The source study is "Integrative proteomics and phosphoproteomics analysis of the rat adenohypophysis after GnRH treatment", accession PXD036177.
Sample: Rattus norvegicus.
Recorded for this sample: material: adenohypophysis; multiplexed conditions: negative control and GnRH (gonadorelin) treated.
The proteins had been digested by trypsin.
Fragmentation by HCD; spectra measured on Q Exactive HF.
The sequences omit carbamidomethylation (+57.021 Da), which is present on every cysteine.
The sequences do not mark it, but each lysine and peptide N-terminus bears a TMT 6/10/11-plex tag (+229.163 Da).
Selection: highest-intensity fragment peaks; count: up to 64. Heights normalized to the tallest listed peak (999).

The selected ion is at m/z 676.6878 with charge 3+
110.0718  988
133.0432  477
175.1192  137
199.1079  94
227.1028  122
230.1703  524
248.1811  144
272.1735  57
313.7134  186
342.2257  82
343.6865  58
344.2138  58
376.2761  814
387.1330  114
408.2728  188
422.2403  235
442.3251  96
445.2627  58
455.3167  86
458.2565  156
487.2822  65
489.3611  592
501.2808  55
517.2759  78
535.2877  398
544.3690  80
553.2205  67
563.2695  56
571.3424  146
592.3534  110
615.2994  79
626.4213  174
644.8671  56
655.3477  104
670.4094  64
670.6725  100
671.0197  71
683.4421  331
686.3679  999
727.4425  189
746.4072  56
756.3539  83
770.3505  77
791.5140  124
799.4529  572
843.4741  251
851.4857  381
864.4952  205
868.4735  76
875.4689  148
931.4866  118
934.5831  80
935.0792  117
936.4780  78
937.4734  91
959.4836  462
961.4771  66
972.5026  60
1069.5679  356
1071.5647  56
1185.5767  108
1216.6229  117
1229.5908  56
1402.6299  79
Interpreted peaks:
mz,ion
110.0718,imm H
133.0432,imm C(cam)
199.1079,int PE-CO
227.1028,int PE
230.1703,whole tag
313.7134,y3++
342.2257,y4++
344.2138,b1+
376.2761,y1+
387.1330,int CPE
422.2403,y5++
458.2565,b2+
489.3611,y2+
535.2877,y7++
571.3424,b3+
615.2994,y8++
626.4213,y3+
683.4421,y4+
686.3679,b4+
770.3505,b11++
799.4529,b5+
843.4741,y5+
931.4866,a6+
959.4836,b6+
1069.5679,y7+
1185.5767,b8+
1229.5908,y8+
1402.6299,b10+
Best match: NNIDICPECGHLK (prob. 0.99)
Mass error: +4.0 ppm | Matched intensity: 70% | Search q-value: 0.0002 | Source protein: Large ribosomal subunit protein bL32m (Mrpl32, D4AEG6) | Location: 177-189 | Species: Rattus norvegicus | Observed mass: 2027.042 Da
Probably mixed in: VLPGMHHPIQMKPADSEK (4+, m/z 676.38): b2+ 442.3251, y3+ 592.3534, b5+ 727.4425, b6+ 864.4952, y6+ 875.4689